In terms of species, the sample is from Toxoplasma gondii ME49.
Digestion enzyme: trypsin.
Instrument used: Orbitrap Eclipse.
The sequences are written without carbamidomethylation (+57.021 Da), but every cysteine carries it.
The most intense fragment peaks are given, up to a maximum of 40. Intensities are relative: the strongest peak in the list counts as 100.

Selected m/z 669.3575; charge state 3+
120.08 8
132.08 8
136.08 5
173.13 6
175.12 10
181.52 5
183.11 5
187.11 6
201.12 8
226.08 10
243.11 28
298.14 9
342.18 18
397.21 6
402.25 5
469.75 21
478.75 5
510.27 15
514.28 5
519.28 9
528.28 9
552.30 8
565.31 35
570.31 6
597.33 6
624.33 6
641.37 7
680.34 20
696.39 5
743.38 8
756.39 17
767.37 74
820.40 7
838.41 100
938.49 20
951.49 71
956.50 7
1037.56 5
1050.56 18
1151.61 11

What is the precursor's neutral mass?
Neutral mass = 3 × (m/z − 1.00728) = 2005.051 Da.

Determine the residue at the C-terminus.
The residue is arginine (R).

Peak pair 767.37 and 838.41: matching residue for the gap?
Spacing 71.04 -> alanine (A), residue mass 71.04.

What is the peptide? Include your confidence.
NQVSVIDVTVLASDYNLR
Estimated confidence: 99%

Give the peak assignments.
  136.08 imm Y
  173.13 int(VT-CO)
  175.12 y1
  183.11 int(VT-H2O)
  187.11 int(VS)
  201.12 int(VT)
  226.08 b2-NH3
  243.11 b2
  342.18 b3
  402.25 y3
  510.27 b5-H2O
  528.28 b5
  565.31 y4
  624.33 b6-NH3
  641.37 b6
  680.34 y5
  756.39 b7
  767.37 y6
  820.40 y7-H2O
  838.41 y7
  938.49 b9-H2O
  951.49 y8
  956.50 b9
  1037.56 b10-H2O
  1050.56 y9
  1151.61 y10

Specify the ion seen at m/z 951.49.
It is y8 at m/z 951.49: the last 8 residues (LASDYNLR), charge 1+.

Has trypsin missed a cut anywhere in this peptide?
There are none.